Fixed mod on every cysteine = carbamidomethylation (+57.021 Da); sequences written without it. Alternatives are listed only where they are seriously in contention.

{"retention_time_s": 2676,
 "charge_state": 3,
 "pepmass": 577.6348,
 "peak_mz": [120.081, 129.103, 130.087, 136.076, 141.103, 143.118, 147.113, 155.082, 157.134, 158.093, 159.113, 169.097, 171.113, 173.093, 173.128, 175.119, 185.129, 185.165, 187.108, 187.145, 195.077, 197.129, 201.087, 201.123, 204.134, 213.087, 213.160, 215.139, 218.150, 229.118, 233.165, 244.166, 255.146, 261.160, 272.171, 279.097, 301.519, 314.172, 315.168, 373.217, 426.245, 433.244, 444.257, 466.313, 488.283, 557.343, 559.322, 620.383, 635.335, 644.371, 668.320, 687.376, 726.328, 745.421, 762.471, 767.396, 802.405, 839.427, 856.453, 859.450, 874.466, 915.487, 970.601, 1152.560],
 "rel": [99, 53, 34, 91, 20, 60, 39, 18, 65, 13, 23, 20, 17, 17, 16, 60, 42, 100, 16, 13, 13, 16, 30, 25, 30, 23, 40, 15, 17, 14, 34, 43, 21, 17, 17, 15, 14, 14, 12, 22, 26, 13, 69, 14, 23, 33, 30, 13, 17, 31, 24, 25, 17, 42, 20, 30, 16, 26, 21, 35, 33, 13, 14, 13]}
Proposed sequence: LAEAEETIETSLATPR, 0.99
Calculated mass: 1729.8734 Da; Error: +5.3 ppm; From protein: GntR family transcriptional regulator (OGH68_24475, A0ABY6IEH1); Position in protein: 188-203; Measured neutral mass: 1729.883 Da
Peak identities:
m/z 444.257: y4
m/z 157.134: a2
m/z 175.119: y1
m/z 185.129: b2
m/z 745.421: y7
m/z 874.466: y8
m/z 557.343: y5
m/z 644.371: y6
m/z 426.245: y4-H2O
m/z 839.427: b8-H2O
m/z 373.217: y3
m/z 856.453: y8-H2O
m/z 255.146: y2-NH3
m/z 726.328: b7-H2O
m/z 272.171: y2
m/z 314.172: b3
m/z 158.093: y1-NH3

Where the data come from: Sample origin: Streptomyces peucetius subsp. caesius. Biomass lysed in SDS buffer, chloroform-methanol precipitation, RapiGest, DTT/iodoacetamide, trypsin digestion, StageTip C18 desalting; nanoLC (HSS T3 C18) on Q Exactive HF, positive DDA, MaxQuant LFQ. The digestion used trypsin. The instrument was Q Exactive HF, and the fragmentation method was HCD.